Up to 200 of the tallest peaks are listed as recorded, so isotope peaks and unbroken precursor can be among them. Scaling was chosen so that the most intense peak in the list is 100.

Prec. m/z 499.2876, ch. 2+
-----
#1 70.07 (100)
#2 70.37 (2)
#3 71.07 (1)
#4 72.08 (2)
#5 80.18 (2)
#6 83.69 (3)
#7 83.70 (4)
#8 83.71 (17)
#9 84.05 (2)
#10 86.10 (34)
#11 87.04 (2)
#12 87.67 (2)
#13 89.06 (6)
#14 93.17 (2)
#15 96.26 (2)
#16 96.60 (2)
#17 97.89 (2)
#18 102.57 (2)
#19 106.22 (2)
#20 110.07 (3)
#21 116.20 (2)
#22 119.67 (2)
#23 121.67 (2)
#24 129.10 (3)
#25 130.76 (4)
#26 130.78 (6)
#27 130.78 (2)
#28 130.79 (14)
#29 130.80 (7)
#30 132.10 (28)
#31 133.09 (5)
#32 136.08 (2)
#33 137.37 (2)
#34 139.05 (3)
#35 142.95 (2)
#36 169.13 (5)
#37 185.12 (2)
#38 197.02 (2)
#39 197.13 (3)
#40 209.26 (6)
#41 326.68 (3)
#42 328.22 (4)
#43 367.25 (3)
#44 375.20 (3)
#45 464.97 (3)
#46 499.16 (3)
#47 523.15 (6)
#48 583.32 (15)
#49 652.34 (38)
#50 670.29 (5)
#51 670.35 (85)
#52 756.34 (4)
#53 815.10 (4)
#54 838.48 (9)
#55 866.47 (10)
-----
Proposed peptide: RPITDSPVL (probable)
Modified residues: none
Chemical formula: C44H76N12O14
Theoretical neutral mass: 996.5604 Da
Intensity explained: 70%
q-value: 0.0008
From protein: Methionine adenosyltransferase 2 subunit beta (MAT2B, Q9NZL9)
Species: Homo sapiens
Measured neutral mass: 996.561 Da
Residues whose order the peaks leave open: R1-I3, T4-D5, P7-V8
Ion assignments: 132.10 y1+ +L | 328.22 y3+ +PV | 367.25 b3+ +RPI | 583.32 b5+ +TD | 670.35 b6+ +S | 866.47 b8+ +PV | 652.34 b6-H2O+ | 326.68 b6-H2O++ | 375.20 b7-H2O++ | 838.48 a8+ | 169.13 int PV-CO | 197.13 int PV | 70.07 imm. P | 72.08 imm. V | 86.10 imm. L/I | 71.07 imm. P iso1

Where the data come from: Organism(s): Homo sapiens. Sample details: material: leukemic blasts; clinical group: acute myeloid leukemia; extract: MHC class I peptides. The peptides were not produced by a protease digestion step. Analysis was carried out on Q Exactive HF.